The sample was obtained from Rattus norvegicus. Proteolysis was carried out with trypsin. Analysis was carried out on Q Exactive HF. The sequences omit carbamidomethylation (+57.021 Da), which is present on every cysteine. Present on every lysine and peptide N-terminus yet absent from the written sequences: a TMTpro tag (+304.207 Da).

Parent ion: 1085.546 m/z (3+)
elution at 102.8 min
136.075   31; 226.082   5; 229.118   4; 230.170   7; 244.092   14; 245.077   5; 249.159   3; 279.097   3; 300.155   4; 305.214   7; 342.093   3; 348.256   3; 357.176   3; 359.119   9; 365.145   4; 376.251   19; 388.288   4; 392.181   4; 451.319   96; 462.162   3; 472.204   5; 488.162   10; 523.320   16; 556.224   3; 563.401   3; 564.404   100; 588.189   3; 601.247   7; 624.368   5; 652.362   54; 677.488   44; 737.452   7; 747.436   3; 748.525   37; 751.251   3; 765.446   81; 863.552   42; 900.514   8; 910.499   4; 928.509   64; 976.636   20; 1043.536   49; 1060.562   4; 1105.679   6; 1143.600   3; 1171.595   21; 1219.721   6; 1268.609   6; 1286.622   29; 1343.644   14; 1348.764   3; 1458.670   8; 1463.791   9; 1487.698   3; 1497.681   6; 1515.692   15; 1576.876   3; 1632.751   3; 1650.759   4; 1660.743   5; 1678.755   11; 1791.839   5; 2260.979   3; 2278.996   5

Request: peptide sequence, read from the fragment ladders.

The precursor, m/z 1085.546 with charge state 3+, has neutral mass 3253.616 Da.

From the C-terminus, the y series, with water plus one proton (19.018) as its origin:
y1 451.319: +432.301 = K(+304.21)
y2 564.404: +113.085 = L/I
y3 677.488: +113.084 = L/I
y4 748.525: +71.037 = A
y5 863.552: +115.027 = D
y6 976.636: +113.084 = L/I
y7 1105.679: +129.043 = E
y8 1219.721: +114.042 = N
y9 1348.764: +129.043 = E
y10 1463.791: +115.027 = D
y11 1576.876: +113.085 = L/I
Intact peptide (MH+) less the final y ion: 1677.75 = a stretch of undetermined residues

b series from the N-terminal end, starting value H+ (1.007):
b1 376.251: +375.244 = A with the terminal +304.21
b2 523.320: +147.069 = F
b3 652.362: +129.042 = E
b4 765.446: +113.084 = L/I
b5 928.509: +163.063 = Y
b6 1043.536: +115.027 = D
b7 1171.595: +128.059 = Q
b8 1286.622: +115.027 = D
b9 1343.644: +57.022 = G
b10 1458.670: +115.026 = a gap consistent with D
b11 1515.692: +57.022 = G
b12 1678.755: +163.063 = Y
b13 1791.839: +113.084 = L/I
b(n) 2278.996: +487.157 = a stretch of undetermined residues

These singly charged ions give only part of the sequence: AFELYDQDG{115.026}GYLDENELDALLK. L = Leu or Ile.

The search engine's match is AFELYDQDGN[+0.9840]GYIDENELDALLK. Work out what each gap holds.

N[+0.9840] accounts for the 115.026 gap (calc. 115.027).
Total: 3253.616 Da calculated, 3253.616 Da from the precursor.

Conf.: 0.99
Fragment ions: [(136.08, "Imm-Y"), (229.12, "internal ID"), (244.09, "internal DQ"), (245.08, "internal DE"), (279.10, "internal YD"), (300.16, "internal LDA"), (305.21, "tag ion"), (348.26, "a1"), (357.18, "internal NEL"), (359.12, "internal DQD"), (376.25, "b1"), (392.18, "internal LYD"), (451.32, "y1"), (472.20, "internal IDEN"), (488.16, "internal DENE"), (523.32, "b2"), (564.40, "y2"), (624.37, "a3"), (652.36, "b3"), (677.49, "y3"), (737.45, "a4"), (747.44, "b4-H2O"), (748.53, "y4"), (765.45, "b4"), (863.55, "y5"), (900.51, "a5"), (910.50, "b5-H2O"), (928.51, "b5"), (976.64, "y6"), (1043.54, "b6"), (1105.68, "y7"), (1143.60, "a7"), (1171.60, "b7"), (1219.72, "y8"), (1268.61, "b8-H2O"), (1286.62, "b8"), (1343.64, "b9"), (1348.76, "y9"), (1458.67, "b10"), (1463.79, "y10"), (1487.70, "a11"), (1497.68, "b11-H2O"), (1515.69, "b11"), (1576.88, "y11"), (1650.76, "a12"), (1660.74, "b12-H2O"), (1678.76, "b12"), (1791.84, "b13"), (2260.98, "b17-H2O"), (2279.00, "b17")]